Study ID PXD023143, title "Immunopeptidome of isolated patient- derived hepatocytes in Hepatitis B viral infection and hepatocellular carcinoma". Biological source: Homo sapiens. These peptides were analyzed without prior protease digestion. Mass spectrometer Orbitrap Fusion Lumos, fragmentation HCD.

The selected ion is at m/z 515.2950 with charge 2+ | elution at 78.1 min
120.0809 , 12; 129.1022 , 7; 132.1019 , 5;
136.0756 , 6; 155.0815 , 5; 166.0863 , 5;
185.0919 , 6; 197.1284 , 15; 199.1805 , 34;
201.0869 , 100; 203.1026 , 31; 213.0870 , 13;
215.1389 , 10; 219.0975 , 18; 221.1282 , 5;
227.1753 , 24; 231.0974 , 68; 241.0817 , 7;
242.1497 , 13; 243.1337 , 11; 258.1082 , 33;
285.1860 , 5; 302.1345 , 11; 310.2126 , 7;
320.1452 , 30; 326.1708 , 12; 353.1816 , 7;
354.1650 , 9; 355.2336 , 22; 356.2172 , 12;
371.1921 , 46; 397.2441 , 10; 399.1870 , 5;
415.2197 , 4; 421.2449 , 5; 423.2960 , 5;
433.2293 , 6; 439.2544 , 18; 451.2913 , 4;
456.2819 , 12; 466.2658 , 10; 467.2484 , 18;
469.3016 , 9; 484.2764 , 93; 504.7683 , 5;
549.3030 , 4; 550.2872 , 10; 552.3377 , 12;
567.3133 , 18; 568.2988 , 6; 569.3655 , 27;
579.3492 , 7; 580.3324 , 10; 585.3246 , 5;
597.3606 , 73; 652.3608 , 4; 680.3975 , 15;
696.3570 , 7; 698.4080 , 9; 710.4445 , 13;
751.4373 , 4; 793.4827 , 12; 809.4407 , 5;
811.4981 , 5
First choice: ELQILLTEA
Confidence: 95%
Calculated mass: 1028.5754 Da | Error: +0.1 ppm | Bond coverage: 6 of 8 | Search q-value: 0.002 | Source protein: Nesprin-1 (SYNE1, Q8NF91) | Position in protein: 5359-5367 | Observed mass: 1028.575 Da | Residues whose order the peaks leave open: E1-L2, E8-A9
Identified fragments: 199.1805 is int(IL-28), 201.0869 is y2-18, 203.1026 is int(TE-28), 213.0870 is int(TE-18), 215.1389 is a2, 219.0975 is y2, 227.1753 is int(IL), 231.0974 is int(TE), 242.1497 is int(LQ), 243.1337 is b2, 302.1345 is y3-18, 320.1452 is y3, 353.1816 is b3-18, 354.1650 is b3-17, 355.2336 is int(LQI), 371.1921 is b3, 415.2197 is y4-18, 433.2293 is y4, 456.2819 is a4, 466.2658 is b4-18, 467.2484 is b4-17, 484.2764 is b4, 569.3655 is a5, 579.3492 is b5-18, 580.3324 is b5-17, 597.3606 is b5, 710.4445 is b6, 793.4827 is b7-18, 811.4981 is b7